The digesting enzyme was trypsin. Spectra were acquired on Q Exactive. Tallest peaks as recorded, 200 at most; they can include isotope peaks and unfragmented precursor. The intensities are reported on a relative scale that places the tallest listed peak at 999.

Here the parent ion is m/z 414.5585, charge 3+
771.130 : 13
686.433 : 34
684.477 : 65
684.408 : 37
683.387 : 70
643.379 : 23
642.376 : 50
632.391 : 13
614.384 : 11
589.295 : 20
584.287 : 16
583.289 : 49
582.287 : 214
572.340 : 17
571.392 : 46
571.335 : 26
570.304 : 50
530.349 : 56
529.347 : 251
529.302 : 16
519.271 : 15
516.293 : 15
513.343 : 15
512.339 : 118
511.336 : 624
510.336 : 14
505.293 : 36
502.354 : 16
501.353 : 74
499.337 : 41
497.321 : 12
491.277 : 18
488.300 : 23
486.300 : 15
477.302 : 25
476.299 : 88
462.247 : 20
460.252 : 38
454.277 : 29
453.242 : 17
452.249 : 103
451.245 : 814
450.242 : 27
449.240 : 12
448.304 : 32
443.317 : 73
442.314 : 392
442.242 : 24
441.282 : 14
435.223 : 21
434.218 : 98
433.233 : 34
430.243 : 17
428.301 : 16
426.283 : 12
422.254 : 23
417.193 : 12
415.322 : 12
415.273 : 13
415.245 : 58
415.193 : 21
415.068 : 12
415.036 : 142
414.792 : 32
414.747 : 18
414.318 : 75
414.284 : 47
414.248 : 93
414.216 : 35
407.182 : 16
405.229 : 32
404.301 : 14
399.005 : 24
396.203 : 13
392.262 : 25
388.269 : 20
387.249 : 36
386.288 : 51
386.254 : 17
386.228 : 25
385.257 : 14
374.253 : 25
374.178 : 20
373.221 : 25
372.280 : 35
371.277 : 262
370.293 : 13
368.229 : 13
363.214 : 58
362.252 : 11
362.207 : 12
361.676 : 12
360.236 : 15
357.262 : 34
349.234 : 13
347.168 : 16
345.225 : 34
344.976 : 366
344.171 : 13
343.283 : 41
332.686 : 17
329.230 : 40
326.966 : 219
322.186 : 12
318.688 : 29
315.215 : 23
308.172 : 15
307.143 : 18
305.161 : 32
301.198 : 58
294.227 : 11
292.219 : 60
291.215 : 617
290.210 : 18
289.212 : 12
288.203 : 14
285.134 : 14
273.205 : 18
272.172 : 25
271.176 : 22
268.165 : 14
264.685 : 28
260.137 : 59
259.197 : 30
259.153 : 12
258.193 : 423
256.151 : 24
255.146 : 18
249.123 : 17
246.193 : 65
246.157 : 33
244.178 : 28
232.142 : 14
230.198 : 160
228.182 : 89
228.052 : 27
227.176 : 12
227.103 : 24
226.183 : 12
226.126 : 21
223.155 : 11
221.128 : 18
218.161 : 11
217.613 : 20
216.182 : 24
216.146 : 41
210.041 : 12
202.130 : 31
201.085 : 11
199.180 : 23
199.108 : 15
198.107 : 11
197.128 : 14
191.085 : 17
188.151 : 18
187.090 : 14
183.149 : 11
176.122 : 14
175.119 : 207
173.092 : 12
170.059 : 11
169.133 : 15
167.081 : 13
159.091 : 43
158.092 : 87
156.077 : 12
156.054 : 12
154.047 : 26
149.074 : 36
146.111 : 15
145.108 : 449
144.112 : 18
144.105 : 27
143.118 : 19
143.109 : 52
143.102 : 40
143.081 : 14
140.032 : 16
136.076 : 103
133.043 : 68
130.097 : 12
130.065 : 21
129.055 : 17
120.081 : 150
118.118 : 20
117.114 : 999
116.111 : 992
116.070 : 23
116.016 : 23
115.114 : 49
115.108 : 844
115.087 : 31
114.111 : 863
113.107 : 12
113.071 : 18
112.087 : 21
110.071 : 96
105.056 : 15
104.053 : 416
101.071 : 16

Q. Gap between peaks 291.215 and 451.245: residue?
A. The match is cysteine (C) with carbamidomethylation: gap 160.030, residue mass 160.031.

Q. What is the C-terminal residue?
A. K, that is, lysine.

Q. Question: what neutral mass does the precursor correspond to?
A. Taking the proton mass 1.00728 off the m/z and then multiplying by 3 gives 1240.654 Da.

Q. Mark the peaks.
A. 291.215 is y1; 451.245 is y2; 226.126 is y2^2+; 582.287 is y3; 258.193 is b1; 371.277 is b2; 442.314 is b3; 529.347 is b4; 273.205 is y1-H2O; 433.233 is y2-H2O; 434.218 is y2-NH3; 217.613 is y2-NH3^2+; 511.336 is b4-H2O; 642.376 is b5-H2O; 230.198 is a1; 343.283 is a2; 501.353 is a4; 104.053 is immonium M; 133.043 is immonium C(cam); 145.108 is whole tag; 114.111 is reporter ion; 115.108 is reporter ion; 115.114 is reporter ion; 116.111 is reporter ion; 117.114 is reporter ion; 105.056 is immonium M iso1; 118.118 is reporter ion iso1; 146.111 is whole tag iso1; 259.197 is b1 iso1; 292.219 is y1 iso1; 372.280 is b2 iso1; 435.223 is y2-NH3 iso1; 443.317 is b3 iso1; 452.249 is y2 iso1; 502.354 is a4 iso1; 512.339 is b4-H2O iso1; 513.343 is b4-H2O iso2; 530.349 is b4 iso1; 583.289 is y3 iso1; 584.287 is y3 iso2; 643.379 is b5-H2O iso1

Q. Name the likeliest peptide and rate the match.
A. [+144.1021]-LLASMMC[+57.0215]K[+144.1021], probability 0.99

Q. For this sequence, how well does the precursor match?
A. Error -3.9 ppm vs. calculated m/z 414.5601.

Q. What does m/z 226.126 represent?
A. mz=226.126; ion=y2^2+; description=the last 2 residues (CK), charge 2+

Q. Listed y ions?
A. y1, y2 and y3.